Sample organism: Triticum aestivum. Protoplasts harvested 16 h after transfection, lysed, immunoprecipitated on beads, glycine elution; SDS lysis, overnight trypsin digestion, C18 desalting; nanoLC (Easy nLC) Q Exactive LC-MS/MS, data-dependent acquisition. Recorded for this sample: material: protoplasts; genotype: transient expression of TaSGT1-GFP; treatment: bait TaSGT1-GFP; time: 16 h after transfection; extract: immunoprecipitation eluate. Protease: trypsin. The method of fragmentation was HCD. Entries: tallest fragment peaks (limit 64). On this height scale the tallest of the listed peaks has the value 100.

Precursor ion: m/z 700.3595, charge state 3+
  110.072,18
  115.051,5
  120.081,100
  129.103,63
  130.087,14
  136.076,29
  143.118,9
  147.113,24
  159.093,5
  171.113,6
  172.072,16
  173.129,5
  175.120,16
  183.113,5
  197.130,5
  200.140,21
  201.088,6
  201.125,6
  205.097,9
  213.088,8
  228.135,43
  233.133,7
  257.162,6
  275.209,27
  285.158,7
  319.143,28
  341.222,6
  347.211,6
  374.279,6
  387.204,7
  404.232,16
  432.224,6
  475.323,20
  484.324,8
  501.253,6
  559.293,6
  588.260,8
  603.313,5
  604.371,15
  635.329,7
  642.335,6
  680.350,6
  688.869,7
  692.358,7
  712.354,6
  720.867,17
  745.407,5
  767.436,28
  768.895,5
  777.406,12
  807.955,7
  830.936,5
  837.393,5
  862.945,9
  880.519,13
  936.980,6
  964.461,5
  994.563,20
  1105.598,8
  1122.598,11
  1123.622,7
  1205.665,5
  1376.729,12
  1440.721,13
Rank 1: GGIFGNIGNM[+15.9949]QNLYETVKK (prob. 0.50); GGLFGNIGNM[+15.9949]QNLYETVKK (prob. 0.50)
What each peak is under the best match: 120.081 [F immonium], 129.103 [y1-H2O], 228.135 [b3], 136.076 [Y immonium], 767.436 [y6], 319.143 [internal FGN], 275.209 [y2], 147.113 [y1], 200.140 [a3], 994.563 [y8], 475.323 [y4], 720.867 [y12++], 172.072 [internal GN], 404.232 [a5], 604.371 [y5], 130.087 [y1-NH3], 880.519 [y7], 1440.721 [y12], 777.406 [y13++], 1376.729 [y12-CH4SO], 143.118 [internal GI-CO], 205.097 [internal FG], 862.945 [y15++], 1105.598 [y9-NH3], 635.329 [y10++], 688.869 [y12-CH4SO++], 285.158 [internal GNI], 692.358 [y11++], 712.354 [y12-NH3++], 432.224 [b5], 201.125 [internal TV], 374.279 [y3], 171.113 [internal GI], 642.335 [b7-NH3], 745.407 [y13-CH4SO++], 830.936 [y15-CH4SO++], 115.051 [b2], 1205.665 [y10-CH4SO], 173.129 [internal TV-CO], 768.895 [y13-NH3++], 183.113 [internal TV-H2O]